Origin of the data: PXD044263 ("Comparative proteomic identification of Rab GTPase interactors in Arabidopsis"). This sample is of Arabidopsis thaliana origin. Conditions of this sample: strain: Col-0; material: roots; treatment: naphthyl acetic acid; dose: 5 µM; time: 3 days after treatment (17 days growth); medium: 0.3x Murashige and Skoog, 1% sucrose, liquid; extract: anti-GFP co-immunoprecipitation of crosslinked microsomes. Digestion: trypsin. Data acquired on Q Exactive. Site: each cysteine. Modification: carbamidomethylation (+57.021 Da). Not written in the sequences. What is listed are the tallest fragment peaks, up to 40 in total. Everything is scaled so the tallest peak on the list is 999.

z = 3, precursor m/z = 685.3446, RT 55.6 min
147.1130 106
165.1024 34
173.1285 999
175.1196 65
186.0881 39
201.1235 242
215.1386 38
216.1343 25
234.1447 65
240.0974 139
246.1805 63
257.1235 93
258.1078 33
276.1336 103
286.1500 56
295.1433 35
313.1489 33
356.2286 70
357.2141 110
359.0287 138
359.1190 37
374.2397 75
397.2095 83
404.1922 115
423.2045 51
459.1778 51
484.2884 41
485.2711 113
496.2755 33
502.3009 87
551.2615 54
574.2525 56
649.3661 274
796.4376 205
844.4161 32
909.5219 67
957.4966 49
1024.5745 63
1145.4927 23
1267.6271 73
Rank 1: SLEQNSKDQDLFFQQVK
Estimated confidence: secure
Other possibilities: none found
Modifications: none
Calculated mass: 2053.0116 Da
Mass error: +0.2 ppm
Intensity explained: 79%
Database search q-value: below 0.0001
Precursor neutral mass: 2053.012 Da
Matched peaks:
147.1130 106 y1
165.1024 34 none
173.1285 999 a2
175.1196 65 none
186.0881 39 none
201.1235 242 b2
215.1386 38 none
216.1343 25 int SK
234.1447 65 none
240.0974 139 int EQ-H2O
246.1805 63 y2
257.1235 93 int QQ
258.1078 33 int EQ
276.1336 103 int FQ
286.1500 56 none
295.1433 35 int FF
313.1489 33 none
356.2286 70 y3-H2O
357.2141 110 y3-NH3
359.0287 138 none
359.1190 37 int DQD
374.2397 75 y3
397.2095 83 none
404.1922 115 int FQQ
423.2045 51 int FFQ
459.1778 51 none
484.2884 41 y4-H2O
485.2711 113 y4-NH3
496.2755 33 none
502.3009 87 y4
551.2615 54 int FFQQ
574.2525 56 none
649.3661 274 y5
796.4376 205 y6
844.4161 32 none
909.5219 67 y7
957.4966 49 none
1024.5745 63 none
1145.4927 23 b10
1267.6271 73 y10